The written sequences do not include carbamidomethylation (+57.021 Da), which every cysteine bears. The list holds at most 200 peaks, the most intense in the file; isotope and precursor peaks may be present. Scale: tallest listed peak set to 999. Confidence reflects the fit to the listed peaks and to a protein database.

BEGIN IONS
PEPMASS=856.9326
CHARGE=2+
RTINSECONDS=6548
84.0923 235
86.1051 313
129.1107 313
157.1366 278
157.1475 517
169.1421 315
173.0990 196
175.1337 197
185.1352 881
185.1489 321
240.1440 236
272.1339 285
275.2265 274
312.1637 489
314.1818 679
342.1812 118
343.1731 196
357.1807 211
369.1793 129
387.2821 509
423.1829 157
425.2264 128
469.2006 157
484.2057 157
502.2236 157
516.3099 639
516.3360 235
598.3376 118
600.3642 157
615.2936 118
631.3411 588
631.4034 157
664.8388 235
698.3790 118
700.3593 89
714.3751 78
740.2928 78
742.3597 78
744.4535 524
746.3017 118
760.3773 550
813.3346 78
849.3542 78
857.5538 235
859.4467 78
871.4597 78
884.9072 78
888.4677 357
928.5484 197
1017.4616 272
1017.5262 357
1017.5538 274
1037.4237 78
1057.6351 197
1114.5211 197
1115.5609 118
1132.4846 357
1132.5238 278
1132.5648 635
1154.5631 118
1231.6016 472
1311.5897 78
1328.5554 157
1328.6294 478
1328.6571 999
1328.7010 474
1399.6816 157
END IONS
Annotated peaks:
516.3099 y4
631.3411 y5 +D
760.3773 y6 +E
888.4677 y7 +K
1017.5262 y8 +E
1132.5648 y9 +D
1231.6016 y10 +V
1328.6571 y11 +P
664.8388 y11^2+
1399.6816 y12 +A
700.3593 y12^2+
742.3597 y6-H2O
871.4597 y7-NH3
1114.5211 y9-H2O
157.1366 a2
129.1107 immonium R
Assignment: ALEAPVDEKEDELVR
How sure: 0.99
PTMs: none | Molecular formula: C73H121N19O28 | Precursor mass error: -7.1 ppm | Matched intensity: 33% | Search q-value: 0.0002 | Neutral mass: 1711.851 Da | Stretches of unproven order: A1-E3, E12-R15

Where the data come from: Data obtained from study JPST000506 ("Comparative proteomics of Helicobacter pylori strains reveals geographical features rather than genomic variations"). Conditions of this sample: organism: Helicobacter pylori. Digestion of the proteins employed trypsin.